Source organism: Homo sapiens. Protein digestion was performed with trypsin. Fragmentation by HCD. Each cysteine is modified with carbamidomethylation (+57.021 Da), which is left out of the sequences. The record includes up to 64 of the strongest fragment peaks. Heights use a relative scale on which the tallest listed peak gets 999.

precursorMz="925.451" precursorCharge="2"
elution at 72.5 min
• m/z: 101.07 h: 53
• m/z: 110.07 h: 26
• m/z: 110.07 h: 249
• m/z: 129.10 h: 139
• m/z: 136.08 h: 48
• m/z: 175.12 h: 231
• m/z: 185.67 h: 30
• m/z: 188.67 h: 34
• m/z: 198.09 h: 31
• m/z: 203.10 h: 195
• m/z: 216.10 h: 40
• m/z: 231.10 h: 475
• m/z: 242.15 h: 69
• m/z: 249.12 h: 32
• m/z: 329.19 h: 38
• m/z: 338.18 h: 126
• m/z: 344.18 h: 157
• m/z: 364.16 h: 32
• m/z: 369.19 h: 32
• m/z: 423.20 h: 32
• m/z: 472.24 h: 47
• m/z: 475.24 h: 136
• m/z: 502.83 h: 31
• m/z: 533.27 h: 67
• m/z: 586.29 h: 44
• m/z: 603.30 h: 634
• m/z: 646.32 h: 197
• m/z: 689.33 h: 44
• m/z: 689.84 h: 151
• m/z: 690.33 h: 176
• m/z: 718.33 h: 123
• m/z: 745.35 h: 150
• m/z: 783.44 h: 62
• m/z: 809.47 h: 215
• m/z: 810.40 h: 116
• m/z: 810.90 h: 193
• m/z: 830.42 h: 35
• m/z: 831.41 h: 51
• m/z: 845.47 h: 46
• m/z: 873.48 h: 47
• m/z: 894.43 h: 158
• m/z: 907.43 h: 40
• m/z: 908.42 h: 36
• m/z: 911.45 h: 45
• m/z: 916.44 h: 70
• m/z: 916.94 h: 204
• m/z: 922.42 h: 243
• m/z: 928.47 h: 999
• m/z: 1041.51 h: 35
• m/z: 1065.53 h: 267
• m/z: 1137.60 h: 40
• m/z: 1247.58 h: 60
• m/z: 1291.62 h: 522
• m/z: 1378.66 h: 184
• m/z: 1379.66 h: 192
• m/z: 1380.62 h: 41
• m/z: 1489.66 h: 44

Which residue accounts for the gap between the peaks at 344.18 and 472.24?
Gap 128.06: glutamine (Q), residue mass 128.06.

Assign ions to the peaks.
175.12 y1, 338.18 y2, 475.24 y3, 603.30 y4, 718.33 y5, 831.41 y6, 928.47 y7, 1065.53 y8, 533.27 y8 2+, 1291.62 y10, 646.32 y10 2+, 1378.66 y11, 689.84 y11 2+, 810.40 y13 2+, 231.10 b2, 344.18 b3, 472.24 b4, 745.35 y12-NH3 2+, 203.10 a2, 916.44 p-H2O 2+, 916.94 p-NH3 2+, 198.09 int QS-H2O, 216.10 int QS, 242.15 int LQ, 364.16 int PEH, 689.33 int PEHPLD, 101.07 imm. Q, 110.07 imm. H, 136.08 imm. Y, 810.90 y13 2+ isotope, 1379.66 y11 isotope

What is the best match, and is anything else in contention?
TELQSPEHPLDQHYR [confident]

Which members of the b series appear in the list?
b2, b3 and b4.

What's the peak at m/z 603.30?
For m/z 603.30, the assignment is y4: the last 4 residues (QHYR), charge 1+.